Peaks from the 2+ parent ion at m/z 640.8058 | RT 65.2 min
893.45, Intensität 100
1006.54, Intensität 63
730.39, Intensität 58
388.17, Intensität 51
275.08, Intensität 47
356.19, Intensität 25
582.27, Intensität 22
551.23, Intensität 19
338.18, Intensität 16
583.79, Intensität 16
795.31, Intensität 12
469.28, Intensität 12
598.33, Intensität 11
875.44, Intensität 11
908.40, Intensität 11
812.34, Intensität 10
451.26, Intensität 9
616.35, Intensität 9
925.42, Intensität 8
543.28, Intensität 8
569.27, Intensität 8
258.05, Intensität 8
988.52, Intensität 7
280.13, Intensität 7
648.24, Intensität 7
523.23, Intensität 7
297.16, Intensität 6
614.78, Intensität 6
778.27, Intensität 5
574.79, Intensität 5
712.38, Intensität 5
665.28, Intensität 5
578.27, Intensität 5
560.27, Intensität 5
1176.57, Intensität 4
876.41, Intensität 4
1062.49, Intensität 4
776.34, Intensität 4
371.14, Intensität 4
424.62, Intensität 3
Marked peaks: 356.19: y3 +HTV, 469.28: y4 +I, 616.35: y5 +F, 730.39: y6 +N, 893.45: y7 +Y, 1006.54: y8 +L, 583.79: y9++ +C[+57.0215], 275.08: b2 +NC[+57.0215], 388.17: b3 +L, 551.23: b4 +Y, 665.28: b5 +N, 812.34: b6 +F, 925.42: b7 +I, 1062.49: b8 +H, 582.27: b9++ +T, 338.18: y3-H2O, 451.26: y4-H2O, 598.33: y5-H2O, 712.38: y6-H2O, 875.44: y7-H2O, 988.52: y8-H2O, 574.79: y9-H2O++, 258.05: b2-NH3, 371.14: b3-NH3, 648.24: b5-NH3, 795.31: b6-NH3, 908.40: b7-NH3, 523.23: b8-NH3++
Matches:
* NC[+57.0215]LYNFIHTV	confident
Mods: carbamidomethylation on C2; Chemical formula: C58H85N15O16S; Mass error: -3.8 ppm; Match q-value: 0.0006; Protein's organism: Plasmodium falciparum; Neutral mass: 1279.597 Da; Cleavage: one end was not made by the enzyme

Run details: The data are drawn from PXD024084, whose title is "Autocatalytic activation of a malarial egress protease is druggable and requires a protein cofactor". The origin of the sample is Plasmodium falciparum 3D7. Conditions of this sample: material: schizonts (in human erythrocytes); extract: anti-HA immunoprecipitate, SDS-PAGE gel band; fraction: gel band H. The peptides come from proteins digested with trypsin. The spectra come from Orbitrap Fusion Lumos, and fragmentation was by CID.